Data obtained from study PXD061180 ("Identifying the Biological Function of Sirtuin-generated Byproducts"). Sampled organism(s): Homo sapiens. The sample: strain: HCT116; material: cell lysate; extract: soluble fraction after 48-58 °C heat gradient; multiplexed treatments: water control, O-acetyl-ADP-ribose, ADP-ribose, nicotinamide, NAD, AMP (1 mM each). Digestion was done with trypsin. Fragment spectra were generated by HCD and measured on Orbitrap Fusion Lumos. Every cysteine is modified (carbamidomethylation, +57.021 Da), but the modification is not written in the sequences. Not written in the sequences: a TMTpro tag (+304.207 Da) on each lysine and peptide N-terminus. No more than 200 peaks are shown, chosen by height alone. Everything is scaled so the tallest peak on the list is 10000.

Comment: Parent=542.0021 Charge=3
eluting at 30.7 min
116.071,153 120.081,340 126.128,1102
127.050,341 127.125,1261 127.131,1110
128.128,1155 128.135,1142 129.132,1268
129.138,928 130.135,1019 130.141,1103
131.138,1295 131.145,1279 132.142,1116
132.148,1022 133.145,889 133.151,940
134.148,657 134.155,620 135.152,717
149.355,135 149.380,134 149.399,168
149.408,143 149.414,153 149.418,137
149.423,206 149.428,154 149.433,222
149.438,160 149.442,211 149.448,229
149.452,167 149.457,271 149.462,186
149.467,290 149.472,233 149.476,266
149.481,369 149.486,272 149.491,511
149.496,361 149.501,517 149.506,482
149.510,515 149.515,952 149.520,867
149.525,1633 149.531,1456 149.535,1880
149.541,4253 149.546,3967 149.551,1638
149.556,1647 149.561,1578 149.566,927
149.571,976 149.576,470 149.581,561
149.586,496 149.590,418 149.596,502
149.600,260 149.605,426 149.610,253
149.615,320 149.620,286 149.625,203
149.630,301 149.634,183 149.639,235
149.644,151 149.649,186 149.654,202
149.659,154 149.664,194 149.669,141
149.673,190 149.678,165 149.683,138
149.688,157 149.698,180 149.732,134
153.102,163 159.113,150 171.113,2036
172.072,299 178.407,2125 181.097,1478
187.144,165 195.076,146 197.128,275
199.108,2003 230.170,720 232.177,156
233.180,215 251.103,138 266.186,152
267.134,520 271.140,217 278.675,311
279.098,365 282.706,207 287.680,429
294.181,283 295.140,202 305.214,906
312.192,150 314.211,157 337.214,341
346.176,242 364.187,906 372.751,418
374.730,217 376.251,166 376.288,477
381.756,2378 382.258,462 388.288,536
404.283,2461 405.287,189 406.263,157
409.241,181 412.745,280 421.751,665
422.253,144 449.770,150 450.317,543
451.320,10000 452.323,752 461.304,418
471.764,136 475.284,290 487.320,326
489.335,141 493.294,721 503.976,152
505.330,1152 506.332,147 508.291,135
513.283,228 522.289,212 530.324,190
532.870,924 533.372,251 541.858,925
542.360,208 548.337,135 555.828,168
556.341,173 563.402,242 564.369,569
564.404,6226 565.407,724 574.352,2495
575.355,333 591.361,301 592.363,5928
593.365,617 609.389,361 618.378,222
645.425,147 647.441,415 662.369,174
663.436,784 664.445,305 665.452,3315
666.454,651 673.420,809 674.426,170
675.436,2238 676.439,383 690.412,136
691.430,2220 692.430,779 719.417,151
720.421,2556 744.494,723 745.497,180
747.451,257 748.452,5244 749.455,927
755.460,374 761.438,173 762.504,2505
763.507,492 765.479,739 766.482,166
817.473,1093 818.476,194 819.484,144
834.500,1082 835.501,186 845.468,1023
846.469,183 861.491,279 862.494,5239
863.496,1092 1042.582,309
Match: VTSVGNPTIK
Conf.: firm, 99%
Modifications: only the fixed ones
Molecular formula: C60[13C]14H128N14[15N]4O21
Bond coverage: 9 of 9
From protein: Rho guanine nucleotide exchange factor 7 (ARHGEF7, Q14155)
Protein positions: 579-588
Organism: Homo sapiens
Precursor neutral mass: 1622.984 Da
Peaks accounted for: tag reporter at 126.128; tag reporter at 127.125; tag reporter at 127.131; tag reporter at 128.128; tag reporter at 128.135; tag reporter at 129.132; tag reporter at 129.138; tag reporter at 130.135; tag reporter at 130.141; tag reporter at 131.138; tag reporter at 131.145; tag reporter at 132.142; tag reporter at 132.148; tag reporter at 133.145; tag reporter at 133.151; tag reporter at 134.148; tag reporter at 134.155; tag reporter at 135.152; PT-CO internal at 171.113; GN internal at 172.072; PT-H2O internal at 181.097; PT internal at 199.108; VGN internal at 271.140; y2++ at 282.706; PTI-H2O internal at 294.181; whole tag at 305.214; PTI internal at 312.192; y4-H2O++ at 372.751; a1 at 376.288; y4++ at 381.756; y4++ M+1 at 382.258; b1 at 404.283; b1 M+1 at 405.287; y1 at 451.320; y1 M+1 at 452.323; b2-H2O at 487.320; b2 at 505.330; b2 M+1 at 506.332; a3 at 564.369; y2 at 564.404; y2 M+1 at 565.407; b3-H2O at 574.352; b3-H2O M+1 at 575.355; b3 at 592.363; b3 M+1 at 593.365; y3-H2O at 647.441; a4 at 663.436; a4 M+1 at 664.445; y3 at 665.452; y3 M+1 at 666.454; b4-H2O at 673.420; b4-H2O M+1 at 674.426; b4 at 691.430; b4 M+1 at 692.430; y4-H2O at 744.494; y4-H2O M+1 at 745.497; b5 at 748.452; b5 M+1 at 749.455; y4 at 762.504; y4 M+1 at 763.507; a6 at 834.500; a6 M+1 at 835.501; b6-NH3 at 845.468; b6-NH3 M+1 at 846.469; b6 at 862.494; b6 M+1 at 863.496; b8-H2O at 1042.582